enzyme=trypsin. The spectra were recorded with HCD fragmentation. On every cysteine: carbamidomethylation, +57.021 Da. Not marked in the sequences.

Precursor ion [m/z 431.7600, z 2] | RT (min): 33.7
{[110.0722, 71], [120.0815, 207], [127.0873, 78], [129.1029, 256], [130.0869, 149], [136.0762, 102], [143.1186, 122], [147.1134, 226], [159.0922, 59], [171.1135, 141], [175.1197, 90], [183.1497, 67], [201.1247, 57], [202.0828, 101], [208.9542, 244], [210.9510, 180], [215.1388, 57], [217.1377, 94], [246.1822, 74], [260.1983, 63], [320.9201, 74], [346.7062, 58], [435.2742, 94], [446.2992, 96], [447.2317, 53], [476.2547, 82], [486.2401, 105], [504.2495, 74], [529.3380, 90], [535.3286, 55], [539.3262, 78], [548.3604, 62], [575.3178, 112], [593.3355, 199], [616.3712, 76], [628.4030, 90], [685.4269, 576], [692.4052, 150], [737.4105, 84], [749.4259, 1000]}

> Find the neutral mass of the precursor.
The expression (m/z − 1.00728) × 2 evaluates to 861.505 Da.

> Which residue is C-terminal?
Residue: lysine (K).

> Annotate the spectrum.
147.1134 y(1); 246.1822 y(2); 446.2992 y(4); 593.3355 y(5); 692.4052 y(6); 346.7062 y(6)(2+); 749.4259 y(7); 171.1135 b(2); 504.2495 b(5); 129.1029 y(1)-H2O; 130.0869 y(1)-NH3; 215.1388 y(4)-NH3(2+); 529.3380 y(5)-CH4SO; 628.4030 y(6)-CH4SO; 685.4269 y(7)-CH4SO; 486.2401 b(5)-H2O; 143.1186 a(2); 476.2547 a(5); 201.1247 int. SL; 447.2317 int. VM(ox)SL

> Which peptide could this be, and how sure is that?
IGVM(ox)SLVK
Assignment confidence: fairly high, 90%
Next best: none in contention

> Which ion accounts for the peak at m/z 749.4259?
That peak, m/z 749.4259, is y(7): the last 7 residues (GVMSLVK), charge 1+.

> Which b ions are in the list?
b2 and b5.